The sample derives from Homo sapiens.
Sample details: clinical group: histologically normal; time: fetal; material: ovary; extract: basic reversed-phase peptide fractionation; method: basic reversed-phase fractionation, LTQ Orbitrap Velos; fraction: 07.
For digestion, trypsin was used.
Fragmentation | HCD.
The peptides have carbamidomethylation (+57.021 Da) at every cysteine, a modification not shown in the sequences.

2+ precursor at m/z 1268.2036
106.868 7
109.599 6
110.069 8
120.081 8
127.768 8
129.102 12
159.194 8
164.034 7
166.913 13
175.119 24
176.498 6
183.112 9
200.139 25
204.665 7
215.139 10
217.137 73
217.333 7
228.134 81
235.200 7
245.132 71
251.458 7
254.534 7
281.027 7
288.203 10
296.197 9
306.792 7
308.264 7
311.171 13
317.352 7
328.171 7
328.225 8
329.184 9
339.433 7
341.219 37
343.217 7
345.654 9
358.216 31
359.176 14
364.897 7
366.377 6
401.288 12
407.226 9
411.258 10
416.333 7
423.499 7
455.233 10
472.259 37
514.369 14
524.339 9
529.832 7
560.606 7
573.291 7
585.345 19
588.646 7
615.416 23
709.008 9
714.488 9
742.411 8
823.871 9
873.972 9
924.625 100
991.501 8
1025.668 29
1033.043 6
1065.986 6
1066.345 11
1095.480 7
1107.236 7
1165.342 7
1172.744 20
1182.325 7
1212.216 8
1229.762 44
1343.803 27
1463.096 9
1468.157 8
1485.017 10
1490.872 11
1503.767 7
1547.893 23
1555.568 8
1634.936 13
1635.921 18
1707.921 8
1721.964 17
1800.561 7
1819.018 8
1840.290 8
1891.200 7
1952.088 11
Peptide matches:
- MILNLTQSSGFNGFTPLVTLLLR, probability 0.99
Chemical formula: C116H191N29O32S; Calculated mass: 2534.3931 Da; Share of listed intensity explained: 63%; Cleavages seen: 19 of 22; Measured neutral mass: 2534.393 Da
Marked peaks: 175.119 y1, 288.203 y2, 401.288 y3, 514.369 y4, 615.416 y5, 714.488 y6, 924.625 y8, 1025.668 y9, 1172.744 y10, 1229.762 y11, 1343.803 y12, 1490.872 y13, 1547.893 y14, 1634.936 y15, 1721.964 y16, 245.132 b2, 358.216 b3, 472.259 b4, 585.345 b5, 455.233 b4-NH3, 217.137 a2, 200.139 int LN-CO, 215.139 int LT, 228.134 int LN, 311.171 int NLT-H2O, 328.225 int TLL, 329.184 int NLT, 341.219 int ILN, 411.258 int TPLV, 120.081 immonium F